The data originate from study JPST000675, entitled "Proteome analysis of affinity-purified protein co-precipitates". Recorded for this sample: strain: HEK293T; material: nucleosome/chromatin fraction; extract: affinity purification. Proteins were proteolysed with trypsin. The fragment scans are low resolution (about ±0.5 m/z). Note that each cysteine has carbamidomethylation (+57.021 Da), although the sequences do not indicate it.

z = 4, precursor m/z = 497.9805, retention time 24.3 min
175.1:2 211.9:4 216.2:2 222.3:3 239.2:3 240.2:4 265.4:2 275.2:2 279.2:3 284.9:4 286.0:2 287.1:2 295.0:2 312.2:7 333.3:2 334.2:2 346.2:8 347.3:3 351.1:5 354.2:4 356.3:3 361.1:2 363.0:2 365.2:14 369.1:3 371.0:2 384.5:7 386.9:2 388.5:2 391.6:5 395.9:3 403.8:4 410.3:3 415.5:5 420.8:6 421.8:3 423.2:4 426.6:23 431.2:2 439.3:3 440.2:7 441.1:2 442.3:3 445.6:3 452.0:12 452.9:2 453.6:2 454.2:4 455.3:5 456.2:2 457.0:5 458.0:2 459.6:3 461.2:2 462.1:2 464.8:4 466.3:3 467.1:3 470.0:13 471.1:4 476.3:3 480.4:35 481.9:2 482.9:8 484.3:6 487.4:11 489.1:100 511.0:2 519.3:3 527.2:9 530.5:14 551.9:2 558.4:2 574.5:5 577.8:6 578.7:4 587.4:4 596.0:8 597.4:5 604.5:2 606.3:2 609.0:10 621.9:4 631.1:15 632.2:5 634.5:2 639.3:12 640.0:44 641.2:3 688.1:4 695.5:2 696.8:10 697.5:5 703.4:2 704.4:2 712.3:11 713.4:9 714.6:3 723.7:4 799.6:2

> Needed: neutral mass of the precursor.
Computed: 1987.893 Da. Method: (m/z − 1.00728) × 4.

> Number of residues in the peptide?
The peptide is 17 residues long.

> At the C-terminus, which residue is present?
Arginine (R)

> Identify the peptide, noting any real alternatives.
[Gln->pyro-Glu]-QKEEVDSMSKDTTSQHR
Probability: 0.99

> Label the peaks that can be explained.
426.6  y11+++
631.1  b11++ or y11-NH3++
365.2  y6++
530.5  y9++
639.3  y11++
712.3  b6
696.8  y12++
527.2  y4
596.0  y10++
312.2  y2
440.2  y3
240.2  b2
369.1  b3
175.1  y1
441.1  y3 iso1

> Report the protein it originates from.
PHD finger protein 3 (PHF3, Q92576), residues 1094 to 1110.

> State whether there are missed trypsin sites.
2 skipped, after K2 and K10.